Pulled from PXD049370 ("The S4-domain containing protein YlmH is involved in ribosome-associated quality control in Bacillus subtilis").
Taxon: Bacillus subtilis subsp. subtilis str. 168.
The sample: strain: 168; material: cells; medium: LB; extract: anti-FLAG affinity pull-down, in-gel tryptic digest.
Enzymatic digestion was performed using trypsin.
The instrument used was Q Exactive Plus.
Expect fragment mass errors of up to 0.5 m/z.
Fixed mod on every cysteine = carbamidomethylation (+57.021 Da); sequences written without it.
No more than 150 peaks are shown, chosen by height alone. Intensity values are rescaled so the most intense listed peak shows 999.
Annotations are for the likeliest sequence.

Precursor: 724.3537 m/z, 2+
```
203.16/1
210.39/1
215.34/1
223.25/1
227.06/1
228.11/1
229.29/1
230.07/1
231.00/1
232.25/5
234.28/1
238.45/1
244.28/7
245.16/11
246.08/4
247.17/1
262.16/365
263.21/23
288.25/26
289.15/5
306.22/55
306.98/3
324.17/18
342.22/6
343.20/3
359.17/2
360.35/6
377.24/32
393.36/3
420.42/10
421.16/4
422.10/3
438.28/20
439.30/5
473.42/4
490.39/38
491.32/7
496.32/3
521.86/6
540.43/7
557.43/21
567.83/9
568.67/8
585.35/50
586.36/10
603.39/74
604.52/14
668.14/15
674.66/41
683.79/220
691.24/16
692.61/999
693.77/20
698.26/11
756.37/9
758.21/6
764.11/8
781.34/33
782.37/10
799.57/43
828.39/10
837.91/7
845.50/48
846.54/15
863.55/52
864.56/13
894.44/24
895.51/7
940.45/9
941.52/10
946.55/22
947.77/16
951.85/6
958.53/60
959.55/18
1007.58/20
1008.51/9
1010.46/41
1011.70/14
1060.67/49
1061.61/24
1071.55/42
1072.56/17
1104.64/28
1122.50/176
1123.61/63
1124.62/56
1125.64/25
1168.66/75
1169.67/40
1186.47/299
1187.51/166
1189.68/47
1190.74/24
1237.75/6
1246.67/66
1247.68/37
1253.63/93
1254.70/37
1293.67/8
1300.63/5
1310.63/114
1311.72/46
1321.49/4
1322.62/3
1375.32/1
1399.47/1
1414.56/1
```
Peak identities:
y2	262.16
b3-H2O	306.22
y3	377.24
b4	438.28
b4 13C	439.30
y4	490.39
y4 13C	491.32
y5	603.39
y5 13C	604.52
y7	863.55
y7 13C	864.56
b8	958.53
b8 13C	959.55
y8	1010.46
b9	1071.55
b9 13C	1072.56
b10-H2O	1168.66
b10	1186.47
b10 13C	1187.51
y10	1253.63
y10 13C	1254.70
y11	1310.63
y11 13C	1311.72
Best hit: HGENFM[+15.9949]ILLDSR
Posterior probability: 0.99
Calculated monoisotopic mass: 1446.6925 Da; Precursor mass error: +0.2 ppm; Bonds covered: 8 of 11; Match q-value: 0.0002; Protein match: Small ribosomal subunit protein uS4 (rpsD, P21466); Location: 82-93; Neutral mass: 1446.693 Da; Residues whose order the peaks leave open: E3-N4, M6-I7, S11-R12